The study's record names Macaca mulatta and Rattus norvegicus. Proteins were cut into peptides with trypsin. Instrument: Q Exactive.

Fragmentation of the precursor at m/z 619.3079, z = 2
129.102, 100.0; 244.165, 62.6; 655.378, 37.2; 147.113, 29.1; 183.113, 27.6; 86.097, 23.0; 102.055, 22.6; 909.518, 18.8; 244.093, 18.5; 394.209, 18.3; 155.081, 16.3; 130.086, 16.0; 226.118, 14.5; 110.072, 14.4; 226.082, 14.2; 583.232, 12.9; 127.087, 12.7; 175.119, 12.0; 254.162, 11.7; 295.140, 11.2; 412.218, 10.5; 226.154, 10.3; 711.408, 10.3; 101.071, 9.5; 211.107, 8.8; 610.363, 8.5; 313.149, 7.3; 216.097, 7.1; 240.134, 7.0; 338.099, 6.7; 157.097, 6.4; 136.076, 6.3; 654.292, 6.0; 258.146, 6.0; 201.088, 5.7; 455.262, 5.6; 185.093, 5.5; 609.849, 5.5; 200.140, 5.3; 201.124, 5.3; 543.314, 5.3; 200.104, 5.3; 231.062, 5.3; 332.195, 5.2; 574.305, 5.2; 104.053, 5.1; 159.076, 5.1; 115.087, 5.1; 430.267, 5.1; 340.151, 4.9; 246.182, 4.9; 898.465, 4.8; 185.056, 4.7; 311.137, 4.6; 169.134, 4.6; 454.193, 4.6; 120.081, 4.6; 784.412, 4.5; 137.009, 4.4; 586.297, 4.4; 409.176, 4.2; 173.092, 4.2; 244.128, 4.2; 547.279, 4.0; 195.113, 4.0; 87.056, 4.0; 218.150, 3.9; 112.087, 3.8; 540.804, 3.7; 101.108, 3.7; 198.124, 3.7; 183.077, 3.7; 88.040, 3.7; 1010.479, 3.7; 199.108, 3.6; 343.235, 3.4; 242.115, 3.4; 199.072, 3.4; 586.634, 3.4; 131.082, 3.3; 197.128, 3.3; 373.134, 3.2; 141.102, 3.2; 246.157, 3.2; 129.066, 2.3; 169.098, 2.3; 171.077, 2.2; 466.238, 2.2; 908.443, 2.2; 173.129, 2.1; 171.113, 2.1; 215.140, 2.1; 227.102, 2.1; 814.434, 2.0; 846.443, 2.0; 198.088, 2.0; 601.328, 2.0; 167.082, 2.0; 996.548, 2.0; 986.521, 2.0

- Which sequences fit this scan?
  (-17.03)-QVENEPQSVPK
P(correct): 99%
Lower-ranked matches: none found

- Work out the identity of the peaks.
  {"147.113": "y1", "244.165": "y2", "343.235": "y3", "430.267": "y4", "655.378": "y6", "784.412": "y7", "898.465": "y8", "211.107": "b2", "340.151": "b3", "454.193": "b4", "583.232": "b5", "129.102": "y1-H2O", "130.086": "y1-NH3", "226.154": "y2-H2O", "1010.479": "y9-NH3", "183.113": "a2", "295.140": "int(PQS-H2O)", "313.149": "int(PQS)", "373.134": "int(ENE)", "412.218": "int(PQSV)", "87.056": "immonium N", "101.071": "immonium Q", "101.108": "immonium K", "102.055": "immonium E"}
Probable second peptide in the scan: SGPSPTTPQPLR, charge 2, m/z 619.33; its peaks: y1 175.119, b3 242.115, y5 610.363, y8 909.518, y9 996.548